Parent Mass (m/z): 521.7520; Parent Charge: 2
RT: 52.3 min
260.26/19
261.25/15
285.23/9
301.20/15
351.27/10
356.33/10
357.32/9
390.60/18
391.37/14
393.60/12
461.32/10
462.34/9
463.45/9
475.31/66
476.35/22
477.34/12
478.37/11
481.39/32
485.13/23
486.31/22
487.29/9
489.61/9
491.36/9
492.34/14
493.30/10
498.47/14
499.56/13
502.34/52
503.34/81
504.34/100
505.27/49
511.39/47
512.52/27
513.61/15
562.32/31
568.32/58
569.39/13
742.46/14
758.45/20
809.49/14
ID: GVQPVSC(pam)PAN
Probability: 40%
Other possibilities: none found
Peaks accounted for: y4 (475.31); b6 (568.32); b5 (481.39); y5 (562.32); y4 iso1 (476.35); y7 (758.45); y3 (301.20); b7 (742.46); b6 iso1 (569.39); b3 (285.23)

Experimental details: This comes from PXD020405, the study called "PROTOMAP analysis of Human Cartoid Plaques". The sample is from Homo sapiens. Sample details: material: carotid atherosclerotic plaque tissue; clinical group: carotid atherosclerosis; method: SDS-PAGE in-gel tryptic digest, label-free LC-MS/MS; fraction: gel band 7. Digestion protease: trypsin. Ions fragmented via CID. Fragment masses are of low resolution, good to about 0.5 m/z.